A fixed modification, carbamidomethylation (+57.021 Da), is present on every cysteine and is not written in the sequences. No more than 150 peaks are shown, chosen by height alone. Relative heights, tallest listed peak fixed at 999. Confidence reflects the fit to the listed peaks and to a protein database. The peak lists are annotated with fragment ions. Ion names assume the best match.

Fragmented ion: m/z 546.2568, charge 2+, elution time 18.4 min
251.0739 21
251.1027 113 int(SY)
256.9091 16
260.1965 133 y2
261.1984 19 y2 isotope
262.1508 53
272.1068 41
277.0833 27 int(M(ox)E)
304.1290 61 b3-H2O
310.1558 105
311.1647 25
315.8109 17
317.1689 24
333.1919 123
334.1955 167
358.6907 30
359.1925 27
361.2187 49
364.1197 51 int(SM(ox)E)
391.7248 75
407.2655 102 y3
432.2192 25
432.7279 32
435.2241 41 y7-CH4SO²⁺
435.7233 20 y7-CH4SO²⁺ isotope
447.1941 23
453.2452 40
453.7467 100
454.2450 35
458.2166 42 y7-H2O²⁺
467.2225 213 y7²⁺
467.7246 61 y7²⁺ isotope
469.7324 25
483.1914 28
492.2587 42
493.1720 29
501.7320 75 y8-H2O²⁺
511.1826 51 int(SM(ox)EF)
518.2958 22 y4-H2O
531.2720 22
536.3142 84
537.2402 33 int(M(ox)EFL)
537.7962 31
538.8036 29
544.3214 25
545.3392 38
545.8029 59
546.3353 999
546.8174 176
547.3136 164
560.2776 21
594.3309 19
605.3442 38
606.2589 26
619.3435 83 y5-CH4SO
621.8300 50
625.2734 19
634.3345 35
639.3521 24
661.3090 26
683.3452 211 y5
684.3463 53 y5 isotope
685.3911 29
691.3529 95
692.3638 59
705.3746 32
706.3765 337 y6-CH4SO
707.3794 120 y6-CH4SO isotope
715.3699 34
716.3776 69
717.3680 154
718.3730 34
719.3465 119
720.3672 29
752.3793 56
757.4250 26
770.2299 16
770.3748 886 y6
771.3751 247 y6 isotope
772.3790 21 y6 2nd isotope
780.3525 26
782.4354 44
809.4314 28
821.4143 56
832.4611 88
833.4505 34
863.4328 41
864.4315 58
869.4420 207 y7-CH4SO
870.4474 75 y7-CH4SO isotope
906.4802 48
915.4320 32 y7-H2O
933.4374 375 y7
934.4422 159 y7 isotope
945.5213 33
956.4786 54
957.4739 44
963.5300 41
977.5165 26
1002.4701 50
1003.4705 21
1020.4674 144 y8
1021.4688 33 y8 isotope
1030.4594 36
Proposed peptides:
#1 ASYSM(ox)EFLK - 0.99
Modifications: oxidation on M5
Calculated monoisotopic mass: 1090.5005 Da
Error: -1.3 ppm
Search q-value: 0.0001
Precursor neutral mass: 1090.499 Da
Stretches of unproven order: M5-E6, L8-K9

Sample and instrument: Digested with trypsin. Fragmentation by HCD; spectra measured on Orbitrap Exploris 480.